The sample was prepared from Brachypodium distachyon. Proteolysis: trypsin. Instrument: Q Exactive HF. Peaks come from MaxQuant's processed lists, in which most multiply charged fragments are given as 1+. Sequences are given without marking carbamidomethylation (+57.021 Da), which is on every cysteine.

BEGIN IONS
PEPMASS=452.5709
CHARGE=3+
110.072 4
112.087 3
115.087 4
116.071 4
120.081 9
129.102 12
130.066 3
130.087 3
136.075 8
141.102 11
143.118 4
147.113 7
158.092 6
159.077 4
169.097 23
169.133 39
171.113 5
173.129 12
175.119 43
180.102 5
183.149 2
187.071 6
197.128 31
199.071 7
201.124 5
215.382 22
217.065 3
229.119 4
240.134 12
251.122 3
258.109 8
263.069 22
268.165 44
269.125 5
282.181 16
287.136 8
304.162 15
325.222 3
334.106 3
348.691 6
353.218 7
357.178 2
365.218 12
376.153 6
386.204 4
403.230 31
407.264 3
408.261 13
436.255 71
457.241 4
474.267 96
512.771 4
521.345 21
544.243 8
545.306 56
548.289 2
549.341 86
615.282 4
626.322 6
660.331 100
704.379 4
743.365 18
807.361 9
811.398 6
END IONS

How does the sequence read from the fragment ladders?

The uncharged mass of the precursor at m/z 452.5709 (3+) is 1354.691 Da.

With water plus a proton (19.018) as the starting point, the y ladder from the C-terminus reads:
y1 175.119: +156.101 = R
y2 304.162: +129.043 = E
y3 403.230: +99.068 = V
y4 474.267: +71.037 = A
y5 545.306: +71.039 = A
y6 660.331: +115.025 = D
y7 807.361: +147.030 = M(+15.99)
Subtract the last y ion from the whole peptide (MH+): 548.34 = residues left unassigned

Take a proton (1.007) as the start and read the b series from the N-terminus:
b2 197.128: +196.121 = maybe P + V; order not shown
b3 268.165: +71.037 = A
b4 365.218: +97.053 = P
b5 436.255: +71.037 = A
b6 549.341: +113.086 = L/I
b8 811.398: +262.057 = maybe D + M(+15.99); order not shown

So far the sequence reads <gap 196.121>APALM[Oxidation]DAAVER, with masses in place of the unread parts. L stands for leucine or isoleucine, which have the same mass.

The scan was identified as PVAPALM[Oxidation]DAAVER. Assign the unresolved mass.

196.121 = PV (calculated 196.121)
Calculated mass 1354.691 Da; observed 1354.691 Da.

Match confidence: high, 99%
Fragment matches: {"R-NH3 immonium": 112.09, "internal-AP-CO": 141.10, "internal-VA-CO": 143.12, "y1-NH3": 158.09, "internal-DA-CO": 159.08, "internal-AP": 169.10, "a2": 169.13, "internal-VA": 171.11, "y1": 175.12, "internal-DA": 187.07, "b2": 197.13, "internal-VE-CO": 201.12, "internal-VE": 229.12, "internal-APA": 240.13, "internal-DAA": 258.11, "internal-M[Oxidation]D": 263.07, "b3": 268.17, "internal-PAL": 282.18, "y2-NH3": 287.14, "y2": 304.16, "internal-M[Oxidation]DA": 334.11, "internal-APAL": 353.22, "internal-DAAV": 357.18, "b4": 365.22, "internal-LM[Oxidation]D": 376.15, "y3-NH3": 386.20, "y3": 403.23, "a5": 408.26, "b5": 436.26, "y4-NH3": 457.24, "y4": 474.27, "a6": 521.35, "internal-PALM[Oxidation]D": 544.24, "y5": 545.31, "b6": 549.34, "internal-PALM[Oxidation]DA": 615.28, "y6": 660.33, "y7-CH4SO": 743.37, "y7": 807.36, "b8": 811.40}